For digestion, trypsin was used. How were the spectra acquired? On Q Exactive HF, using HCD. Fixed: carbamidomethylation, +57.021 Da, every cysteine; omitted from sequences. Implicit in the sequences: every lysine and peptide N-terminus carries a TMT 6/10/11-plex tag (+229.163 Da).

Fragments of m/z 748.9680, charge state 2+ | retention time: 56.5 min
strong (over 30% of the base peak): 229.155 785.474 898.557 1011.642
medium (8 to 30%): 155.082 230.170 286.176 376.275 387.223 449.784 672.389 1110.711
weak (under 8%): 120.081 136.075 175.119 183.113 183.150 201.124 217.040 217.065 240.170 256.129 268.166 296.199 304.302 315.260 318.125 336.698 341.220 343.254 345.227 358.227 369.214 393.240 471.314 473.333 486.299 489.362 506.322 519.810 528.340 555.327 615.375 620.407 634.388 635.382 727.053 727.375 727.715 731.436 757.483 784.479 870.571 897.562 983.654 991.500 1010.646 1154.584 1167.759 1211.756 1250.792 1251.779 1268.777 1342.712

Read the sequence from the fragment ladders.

Precursor at m/z 748.9680 and 2+, hence neutral mass 1495.921 Da.

y ions: C-terminus first, starting mass water plus a proton (19.018):
y2 229.155: +210.137 = a gap, perhaps L/I + P
y3 286.176: +57.021 = G
y4 387.223: +101.047 = T
y5 486.299: +99.076 = V
Last y ion to MH+: 1010.63 = an unresolved gap

b series, read from the N-terminus, beginning at a proton (1.007):
b1 358.227: +357.220 = Q with the terminal +229.16
b2 471.314: +113.087 = L/I
b3 528.340: +57.026 = G
b4 615.375: +87.035 = S
b5 672.389: +57.014 = G
b6 785.474: +113.085 = L/I
b7 898.557: +113.083 = L/I
b8 1011.642: +113.085 = L/I
b9 1110.711: +99.069 = V
b10 1211.756: +101.045 = T
b11 1268.777: +57.021 = G
From: last b ion; to: whole peptide (MH+ - H2O); difference: 210.14 = a gap, perhaps L/I + P

The steps fix QLGSGLLLVTG<210.137>, where a mass stands for residues that they leave open. Mass does not tell L from I, so L stands for either.

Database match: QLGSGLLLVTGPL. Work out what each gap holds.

PL accounts for the 210.137 gap (calc. 210.137).
Calculated mass 1495.918 Da; observed 1495.921 Da.

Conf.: 0.99
Fragment assignments: y2 229.155, b7 898.557, b8 1011.642, b6 785.474, y3 286.176, b9 1110.711, internal GP 155.082, b5 672.389, y4 387.223, tag ion 230.170, b10 1211.756, b11 1268.777, b2 471.314, b1 358.227, internal TGP 256.129, a6 757.483, b4 615.375, y4-H2O 369.214, b3 528.340, y3-H2O 268.166, internal VT 201.124, internal VT-H2O 183.113, y5 486.299